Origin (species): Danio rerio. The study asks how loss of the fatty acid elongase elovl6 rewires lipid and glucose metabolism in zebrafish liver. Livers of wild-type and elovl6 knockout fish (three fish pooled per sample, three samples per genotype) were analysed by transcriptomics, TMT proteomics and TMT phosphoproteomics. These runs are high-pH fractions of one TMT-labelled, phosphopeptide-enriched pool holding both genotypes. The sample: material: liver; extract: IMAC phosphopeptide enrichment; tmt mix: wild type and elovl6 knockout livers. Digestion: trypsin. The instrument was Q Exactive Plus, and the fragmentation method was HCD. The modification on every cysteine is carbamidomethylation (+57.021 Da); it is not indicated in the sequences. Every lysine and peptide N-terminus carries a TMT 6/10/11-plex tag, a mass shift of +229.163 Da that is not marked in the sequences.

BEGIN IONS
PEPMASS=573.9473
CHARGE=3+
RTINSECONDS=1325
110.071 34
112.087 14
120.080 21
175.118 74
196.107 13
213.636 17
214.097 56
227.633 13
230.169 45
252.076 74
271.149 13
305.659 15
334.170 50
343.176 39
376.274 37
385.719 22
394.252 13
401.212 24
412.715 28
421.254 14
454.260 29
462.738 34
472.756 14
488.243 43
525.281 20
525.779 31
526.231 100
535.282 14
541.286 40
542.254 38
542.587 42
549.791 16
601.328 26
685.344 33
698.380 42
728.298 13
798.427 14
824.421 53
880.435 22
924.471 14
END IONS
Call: SHSSGLGS[Phospho]PLSPER
Confidence in the match: 0.99
Mods: phosphorylation on S8 | Mass error: +0.5 ppm | Explained intensity: 54% | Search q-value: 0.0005 | Source protein: Histidine ammonia-lyase isoform X1 (hal, A0AC58IU14) | Residues: 253-266 | Organism: Danio rerio | Precursor neutral mass: 1718.820 Da
Fragment annotation: 110.071 [imm H]; 112.087 [imm R-NH3]; 175.118 [y1]; 227.633 [b2++]; 230.169 [cleaved tag]; 271.149 [b3++]; 305.659 [b4-H2O++]; 334.170 [b5-H2O++]; 343.176 [b5++]; 401.212 [y3]; 412.715 [y8-H3PO4++]; 454.260 [b2]; 462.738 [b8-H3PO4++]; 488.243 [y4]; 541.286 [b3]; 601.328 [y5]; 685.344 [b5]; 698.380 [y6]; 798.427 [b6]; 824.421 [y8-H3PO4]; 924.471 [b8-H3PO4]